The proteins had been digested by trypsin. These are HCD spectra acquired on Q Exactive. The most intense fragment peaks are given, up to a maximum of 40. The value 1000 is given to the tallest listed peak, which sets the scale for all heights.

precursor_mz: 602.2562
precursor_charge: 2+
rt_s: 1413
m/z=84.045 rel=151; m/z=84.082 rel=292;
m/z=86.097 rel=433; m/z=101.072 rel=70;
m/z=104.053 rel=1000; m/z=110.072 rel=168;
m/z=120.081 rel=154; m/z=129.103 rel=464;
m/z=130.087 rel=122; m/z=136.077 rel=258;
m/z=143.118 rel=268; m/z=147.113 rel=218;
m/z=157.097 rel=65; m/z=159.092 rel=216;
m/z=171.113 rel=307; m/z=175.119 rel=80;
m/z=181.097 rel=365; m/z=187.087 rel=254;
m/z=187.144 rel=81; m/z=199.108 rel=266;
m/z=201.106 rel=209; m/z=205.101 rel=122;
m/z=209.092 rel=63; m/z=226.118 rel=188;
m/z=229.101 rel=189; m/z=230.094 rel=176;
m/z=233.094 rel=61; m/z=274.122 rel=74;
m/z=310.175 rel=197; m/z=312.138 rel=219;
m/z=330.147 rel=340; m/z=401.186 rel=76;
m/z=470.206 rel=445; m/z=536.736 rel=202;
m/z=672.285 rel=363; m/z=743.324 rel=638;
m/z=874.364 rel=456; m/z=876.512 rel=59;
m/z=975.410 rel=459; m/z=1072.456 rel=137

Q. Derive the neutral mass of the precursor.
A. Neutral mass = 2 × (m/z − 1.00728) = 1202.498 Da.

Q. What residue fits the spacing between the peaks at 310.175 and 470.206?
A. Between the peaks lies a gap of 160.031, matching cysteine (C) with carbamidomethylation, for which the residue mass is 160.031.

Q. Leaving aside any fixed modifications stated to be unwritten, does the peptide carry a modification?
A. Yes. Modification entry: carbamidomethylation on C8.

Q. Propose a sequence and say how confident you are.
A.
- MPTMAAMC[Carbamidomethyl]YK (high, 99%)

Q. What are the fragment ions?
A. 84.08 [imm K-NH3], 104.05 [imm M], 129.10 [y1-H2O], 130.09 [y1-NH3], 136.08 [imm Y], 147.11 [y1], 171.11 [internal PT-CO], 181.10 [internal PT-H2O], 199.11 [internal PT], 201.11 [a2], 205.10 [internal TM-CO], 229.10 [b2], 233.09 [internal TM], 274.12 [internal MAA], 310.18 [y2], 312.14 [b3-H2O], 330.15 [b3], 401.19 [internal PTMA], 470.21 [y3], 536.74 [y9++], 672.29 [y5], 743.32 [y6], 874.36 [y7], 975.41 [y8], 1072.46 [y9]

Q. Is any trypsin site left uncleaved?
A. Zero.

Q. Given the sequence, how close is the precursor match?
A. m/z (calc) = 602.2551; error = +1.8 ppm.

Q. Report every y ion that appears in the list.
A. y1, y2, y3, y5, y6, y7, y8 and y9.